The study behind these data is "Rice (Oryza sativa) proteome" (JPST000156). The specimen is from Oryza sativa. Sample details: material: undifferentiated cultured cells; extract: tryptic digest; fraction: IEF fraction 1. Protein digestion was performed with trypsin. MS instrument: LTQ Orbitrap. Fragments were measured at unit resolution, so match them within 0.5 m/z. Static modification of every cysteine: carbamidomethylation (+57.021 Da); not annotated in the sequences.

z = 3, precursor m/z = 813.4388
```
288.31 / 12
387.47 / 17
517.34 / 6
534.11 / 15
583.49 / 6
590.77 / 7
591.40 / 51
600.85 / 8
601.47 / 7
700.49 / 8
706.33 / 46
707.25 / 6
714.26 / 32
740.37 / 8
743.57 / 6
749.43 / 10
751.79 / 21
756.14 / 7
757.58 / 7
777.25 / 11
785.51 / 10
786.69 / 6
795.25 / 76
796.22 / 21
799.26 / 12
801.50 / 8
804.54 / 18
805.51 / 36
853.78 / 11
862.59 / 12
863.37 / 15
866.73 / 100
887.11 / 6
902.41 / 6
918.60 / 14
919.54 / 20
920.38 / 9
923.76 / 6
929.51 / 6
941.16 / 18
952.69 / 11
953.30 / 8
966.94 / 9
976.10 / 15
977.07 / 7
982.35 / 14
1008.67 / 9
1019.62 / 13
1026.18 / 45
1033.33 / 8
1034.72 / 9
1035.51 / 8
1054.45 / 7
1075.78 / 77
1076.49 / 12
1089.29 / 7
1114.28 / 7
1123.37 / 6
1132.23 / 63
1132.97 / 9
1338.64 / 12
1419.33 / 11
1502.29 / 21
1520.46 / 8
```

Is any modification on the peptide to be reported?
None to report.

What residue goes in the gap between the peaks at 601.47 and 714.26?
The peaks are 112.79 apart, matching leucine or isoleucine (L/I) with residue mass 113.08.

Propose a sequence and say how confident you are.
{"ATSDLLLVQSDLYTLVDGFVIR": 0.99}

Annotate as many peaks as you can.
mz,ion
288.31,y2
387.47,y3
591.40,y5
706.33,y6
805.51,y7
918.60,y8
1019.62,y9
749.43,y13++
863.37,y15++
919.54,y16++
976.10,y17++
601.47,b6
714.26,b7
866.73,b16++
953.30,b18++
1026.18,b19++
1075.78,b20++
1132.97,b21++
517.34,y4-NH3
804.54,y14-H2O++
785.51,a8
707.25,y6 M+1